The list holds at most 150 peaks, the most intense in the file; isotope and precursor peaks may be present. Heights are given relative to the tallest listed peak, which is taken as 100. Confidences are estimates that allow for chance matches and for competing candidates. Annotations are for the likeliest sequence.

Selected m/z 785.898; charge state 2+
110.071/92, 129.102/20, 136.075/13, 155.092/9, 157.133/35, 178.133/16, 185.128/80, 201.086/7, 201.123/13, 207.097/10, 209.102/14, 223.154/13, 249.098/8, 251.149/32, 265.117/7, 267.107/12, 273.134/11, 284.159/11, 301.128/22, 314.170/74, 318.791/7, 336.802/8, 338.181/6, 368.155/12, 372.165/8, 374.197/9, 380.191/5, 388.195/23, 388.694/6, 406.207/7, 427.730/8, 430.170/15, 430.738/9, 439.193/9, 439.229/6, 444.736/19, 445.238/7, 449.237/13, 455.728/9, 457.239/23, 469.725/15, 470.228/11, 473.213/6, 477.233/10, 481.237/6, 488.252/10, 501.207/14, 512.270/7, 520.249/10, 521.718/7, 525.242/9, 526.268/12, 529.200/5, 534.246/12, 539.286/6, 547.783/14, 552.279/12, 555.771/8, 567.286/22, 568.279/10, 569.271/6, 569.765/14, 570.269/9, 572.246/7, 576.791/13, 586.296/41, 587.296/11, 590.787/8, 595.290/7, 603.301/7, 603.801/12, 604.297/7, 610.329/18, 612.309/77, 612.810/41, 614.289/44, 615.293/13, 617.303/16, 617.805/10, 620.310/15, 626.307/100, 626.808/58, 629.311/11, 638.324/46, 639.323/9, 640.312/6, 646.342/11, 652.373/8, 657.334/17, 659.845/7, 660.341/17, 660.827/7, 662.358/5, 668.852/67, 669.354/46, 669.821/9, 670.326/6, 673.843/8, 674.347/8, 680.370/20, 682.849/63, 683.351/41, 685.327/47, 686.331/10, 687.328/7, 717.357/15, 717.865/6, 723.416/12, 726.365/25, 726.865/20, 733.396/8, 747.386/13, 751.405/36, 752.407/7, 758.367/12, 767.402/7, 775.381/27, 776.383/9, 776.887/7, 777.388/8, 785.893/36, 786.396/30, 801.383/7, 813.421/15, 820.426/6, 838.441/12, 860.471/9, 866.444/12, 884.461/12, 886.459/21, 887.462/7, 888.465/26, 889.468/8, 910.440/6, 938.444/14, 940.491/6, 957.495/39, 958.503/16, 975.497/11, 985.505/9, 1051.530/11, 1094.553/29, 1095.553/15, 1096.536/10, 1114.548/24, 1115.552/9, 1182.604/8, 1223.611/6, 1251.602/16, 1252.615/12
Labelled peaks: 207.097 = y2, 457.239 = y4, 758.367 = y7, 886.459 = y8, 957.495 = y9, 1094.553 = y10, 547.783 = y10++, 629.311 = y11++, 185.128 = b2, 314.170 = b3, 477.233 = b4, 614.289 = b5, 685.327 = b6, 813.421 = b7, 884.461 = b8, 985.505 = b9, 1114.548 = b10, 1251.602 = b11, 626.307 = b11++, 682.849 = b12++, 726.365 = b13++, 439.229 = y4-H2O, 620.310 = y11-H2O++, 866.444 = b8-H2O, 1096.536 = b10-H2O, 617.303 = b11-H2O++, 673.843 = b12-H2O++, 717.357 = b13-H2O++, 157.133 = a2, 449.237 = a4, 586.296 = a5, 657.334 = a6, 1223.611 = a11, 785.893 = precursor++, 201.086 = int. AE, 201.123 = int. LS, 209.102 = int. HA, 223.154 = int. HL-CO, 249.098 = int. EH-H2O, 251.149 = int. HL, 267.107 = int. EH, 273.134 = int. YH-CO, 301.128 = int. YH, 338.181 = int. HLS, 368.155 = int. TEH, 372.165 = int. YHA, 380.191 = int. EHL, 430.170 = int. EYH, 439.193 = int. ATEH, 481.237 = int. TEHL, 501.207 = int. AEYH, 110.071 = immonium H, 136.075 = immonium Y, 587.296 = a5 isotope, 615.293 = b5 isotope, 617.805 = b11-H2O++ isotope, 626.808 = b11++ isotope, 674.347 = b12-H2O++ isotope, 683.351 = b12++ isotope, 686.331 = b6 isotope, 687.328 = b6 2nd isotope, 717.865 = b13-H2O++ isotope, 726.865 = b13++ isotope, 786.396 = precursor++ isotope, 887.462 = y8 isotope, 958.503 = y9 isotope, 1095.553 = y10 isotope, 1115.552 = b10 isotope, 1252.615 = b11 isotope
Peptide: LAEYHAKATEHLST, probability 99%
PTMs: none; Molecular formula: C69H107N19O23; Theoretical neutral mass: 1569.7787 Da; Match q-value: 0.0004; Protein match: Apolipoprotein A-I (APOA1, P02647); Taxon: Homo sapiens; Precursor neutral mass: 1569.781 Da; Order not shown by the fragments: L1-A2

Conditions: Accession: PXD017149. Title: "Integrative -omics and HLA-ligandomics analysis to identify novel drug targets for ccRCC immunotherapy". Sample: Homo sapiens. Sample details: material: tumor tissue; clinical group: clear cell renal cell carcinoma; extract: HLA class II peptides (Tü39 and L243 immunoprecipitation). No protease was added before measurement. Instrument: LTQ Orbitrap, HCD.